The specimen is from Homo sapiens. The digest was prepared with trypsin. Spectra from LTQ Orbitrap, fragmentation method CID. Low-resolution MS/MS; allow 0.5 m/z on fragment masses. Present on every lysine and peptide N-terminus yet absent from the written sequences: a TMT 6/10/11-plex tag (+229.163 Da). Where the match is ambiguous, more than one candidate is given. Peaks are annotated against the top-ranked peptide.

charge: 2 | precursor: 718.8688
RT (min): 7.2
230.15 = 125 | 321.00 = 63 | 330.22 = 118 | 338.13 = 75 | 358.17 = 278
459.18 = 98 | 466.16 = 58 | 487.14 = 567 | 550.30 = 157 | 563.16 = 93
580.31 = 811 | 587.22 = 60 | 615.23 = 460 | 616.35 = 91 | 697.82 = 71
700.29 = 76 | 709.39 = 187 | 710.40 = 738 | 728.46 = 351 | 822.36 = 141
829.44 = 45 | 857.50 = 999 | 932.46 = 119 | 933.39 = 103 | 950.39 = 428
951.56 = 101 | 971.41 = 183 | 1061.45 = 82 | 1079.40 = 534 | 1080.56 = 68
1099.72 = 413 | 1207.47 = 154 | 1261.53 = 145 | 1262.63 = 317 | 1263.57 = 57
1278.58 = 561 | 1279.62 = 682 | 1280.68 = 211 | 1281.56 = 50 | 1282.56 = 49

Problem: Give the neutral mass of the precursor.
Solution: 1435.723 Da; that is (m/z − 1.00728) times 2.

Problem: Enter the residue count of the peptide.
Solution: The peptide has 9 residues.

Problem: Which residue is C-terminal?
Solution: R (arginine).

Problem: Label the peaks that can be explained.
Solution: 338.13 is y(2), 466.16 is y(3), 580.31 is y(4), 709.39 is y(5), 822.36 is y(6), 950.39 is y(7), 1079.40 is y(8), 358.17 is b(1), 487.14 is b(2), 615.23 is b(3), 728.46 is b(4), 857.50 is b(5), 971.41 is b(6), 1099.72 is b(7), 1262.63 is b(8), 321.00 is y(2)-NH3, 563.16 is y(4)-NH3, 932.46 is y(7)-H2O, 1061.45 is y(8)-H2O, 330.22 is a(1), 459.18 is a(2), 587.22 is a(3), 700.29 is a(4), 829.44 is a(5), 616.35 is b(3) M+1, 951.56 is y(7) M+1, 1080.56 is y(8) M+1, 1263.57 is b(8) M+1

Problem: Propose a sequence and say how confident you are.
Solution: QEQIENQYR 0.99

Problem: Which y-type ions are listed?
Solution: y2, y3, y4, y5, y6, y7 and y8.